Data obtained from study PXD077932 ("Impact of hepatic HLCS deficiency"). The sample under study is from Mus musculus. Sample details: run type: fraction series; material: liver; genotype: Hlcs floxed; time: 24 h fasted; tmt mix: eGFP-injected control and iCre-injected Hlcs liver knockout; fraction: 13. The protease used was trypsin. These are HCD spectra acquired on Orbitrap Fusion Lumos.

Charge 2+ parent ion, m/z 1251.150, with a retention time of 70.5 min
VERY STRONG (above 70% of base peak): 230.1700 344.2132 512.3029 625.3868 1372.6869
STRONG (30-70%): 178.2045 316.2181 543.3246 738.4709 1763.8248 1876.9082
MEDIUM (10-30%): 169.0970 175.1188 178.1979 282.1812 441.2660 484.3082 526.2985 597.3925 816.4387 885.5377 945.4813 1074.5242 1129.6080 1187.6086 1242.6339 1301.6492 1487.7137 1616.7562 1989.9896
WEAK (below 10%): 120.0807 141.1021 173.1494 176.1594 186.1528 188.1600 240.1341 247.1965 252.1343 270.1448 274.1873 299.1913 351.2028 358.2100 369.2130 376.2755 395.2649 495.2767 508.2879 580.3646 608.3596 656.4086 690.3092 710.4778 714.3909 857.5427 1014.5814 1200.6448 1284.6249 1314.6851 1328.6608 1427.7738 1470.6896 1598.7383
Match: [TMT6plex]-NPAIIFEDANLEEC[Carbamidomethyl]IPATVR
How sure: secure, 99%
Alternatives: none
PTMs: a TMT 6/10/11-plex tag on the N-terminus and carbamidomethylation on C14 | Matched intensity: 88% | Backbone bonds with an ion: 17 of 19 | Organism: Mus musculus
Fragment ions: F immonium 120.08 | int(PA-CO) 141.10 | int(PA) 169.10 | y1 175.12 | tag ion 230.17 | int(PAT-H2O) 252.13 | int(PAT) 270.14 | y2 274.19 | int(PAI) 282.18 | a1 316.22 | b1 344.21 | y3-NH3 358.21 | int(PATV) 369.21 | int(PAII) 395.26 | b2 441.27 | a3 484.31 | b3-NH3 495.28 | b3 512.30 | y5-NH3 526.30 | y5 543.32 | a4 597.39 | b4-NH3 608.36 | b4 625.39 | y6 656.41 | a5 710.48 | b5 738.47 | y7 816.44 | a6 857.54 | b6 885.54 | y8 945.48 | b7 1014.58 | y9 1074.52 | b8 1129.61 | y10 1187.61 | b9 1200.64 | precursor-NH3²⁺ 1242.63 | y11-NH3 1284.62 | y11 1301.65 | b10 1314.69 | y12 1372.69 | b11 1427.77 | y13-NH3 1470.69 | y13 1487.71 | y14-H2O 1598.74 | y14 1616.76 | y15 1763.82 | y16 1876.91 | y17 1989.99